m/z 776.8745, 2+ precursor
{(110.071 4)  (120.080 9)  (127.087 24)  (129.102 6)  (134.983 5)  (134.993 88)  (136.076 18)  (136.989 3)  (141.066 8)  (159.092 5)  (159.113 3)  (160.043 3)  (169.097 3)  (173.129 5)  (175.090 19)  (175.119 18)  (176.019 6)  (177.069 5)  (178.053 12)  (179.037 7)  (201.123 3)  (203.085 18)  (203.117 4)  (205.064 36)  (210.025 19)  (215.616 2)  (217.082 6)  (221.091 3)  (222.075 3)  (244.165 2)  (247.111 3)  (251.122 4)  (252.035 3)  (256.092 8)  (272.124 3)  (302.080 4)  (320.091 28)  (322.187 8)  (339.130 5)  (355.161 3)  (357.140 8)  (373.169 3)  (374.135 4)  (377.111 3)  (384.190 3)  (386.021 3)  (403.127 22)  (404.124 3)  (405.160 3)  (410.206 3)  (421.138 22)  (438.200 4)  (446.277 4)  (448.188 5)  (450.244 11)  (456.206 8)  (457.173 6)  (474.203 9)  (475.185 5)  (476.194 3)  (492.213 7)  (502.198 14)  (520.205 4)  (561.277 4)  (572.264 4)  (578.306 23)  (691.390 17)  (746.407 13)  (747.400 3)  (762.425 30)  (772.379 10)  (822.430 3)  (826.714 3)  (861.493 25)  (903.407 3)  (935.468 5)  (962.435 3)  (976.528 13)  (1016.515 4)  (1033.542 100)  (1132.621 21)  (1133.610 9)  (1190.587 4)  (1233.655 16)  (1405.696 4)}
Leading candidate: M[Oxidation]GDTVGDVAIQQFR
Est. probability: 99%
Precursor error: -0.4 ppm; Share of listed intensity explained: 57%; Cleavages seen: 13 of 13; Neutral mass: 1551.734 Da; Residues whose order the peaks leave open: none
Peak labels: 175.119 y1, 322.187 y2, 450.244 y3, 578.306 y4, 691.390 y5, 762.425 y6, 861.493 y7, 976.528 y8, 1033.542 y9, 1132.621 y10, 1233.655 y11, 1405.696 y13, 205.064 b2, 320.091 b3, 421.138 b4, 520.205 b5, 561.277 y4-17, 1016.515 y9-17, 141.066 b2-64, 256.092 b3-64, 302.080 b3-18, 357.140 b4-64, 403.127 b4-18, 456.206 b5-64, 502.198 b5-18, 177.069 a2, 492.213 a5, 173.129 internal-TV-28, 201.123 internal-TV, 217.082 internal-DT, 272.124 internal-VGD, 373.169 internal-GDTV, 120.080 imm F, 404.124 b4-18 M+1, 1133.610 y10 M+1

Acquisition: Species in the dataset: Leishmania tarentolae and Trypanosoma cruzi cruzi. MS used: Q Exactive.